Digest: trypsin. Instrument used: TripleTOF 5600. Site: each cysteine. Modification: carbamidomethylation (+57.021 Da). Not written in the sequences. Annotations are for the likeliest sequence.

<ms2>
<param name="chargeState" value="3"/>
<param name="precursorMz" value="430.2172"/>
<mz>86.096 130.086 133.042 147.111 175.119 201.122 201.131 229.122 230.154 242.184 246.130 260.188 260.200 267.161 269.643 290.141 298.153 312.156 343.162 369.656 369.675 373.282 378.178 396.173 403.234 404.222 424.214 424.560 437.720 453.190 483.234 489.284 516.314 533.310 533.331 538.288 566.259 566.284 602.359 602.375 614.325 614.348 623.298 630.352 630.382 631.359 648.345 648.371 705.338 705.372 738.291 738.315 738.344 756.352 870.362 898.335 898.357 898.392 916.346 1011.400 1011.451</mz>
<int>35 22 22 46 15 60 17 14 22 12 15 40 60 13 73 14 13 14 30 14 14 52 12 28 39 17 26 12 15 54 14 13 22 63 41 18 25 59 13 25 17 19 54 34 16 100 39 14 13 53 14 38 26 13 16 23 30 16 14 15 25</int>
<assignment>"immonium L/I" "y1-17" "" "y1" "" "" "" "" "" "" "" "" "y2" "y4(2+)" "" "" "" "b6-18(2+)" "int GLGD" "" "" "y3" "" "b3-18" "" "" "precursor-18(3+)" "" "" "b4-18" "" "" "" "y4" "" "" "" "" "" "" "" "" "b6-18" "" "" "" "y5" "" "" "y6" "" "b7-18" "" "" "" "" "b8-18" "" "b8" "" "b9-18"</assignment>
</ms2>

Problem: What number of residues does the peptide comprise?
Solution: Peptide length = 11 residues.

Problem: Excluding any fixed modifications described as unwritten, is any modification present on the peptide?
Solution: No reportable modification.

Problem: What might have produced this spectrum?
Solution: EFHGLGDCIIK
Confidence in the match: 99%

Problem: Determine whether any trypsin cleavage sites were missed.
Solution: Missed sites: 0.

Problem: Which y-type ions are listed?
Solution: y1, y2, y3, y4, y5 and y6.

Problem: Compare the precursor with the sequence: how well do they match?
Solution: Calc. m/z 430.2167, error +1.2 ppm.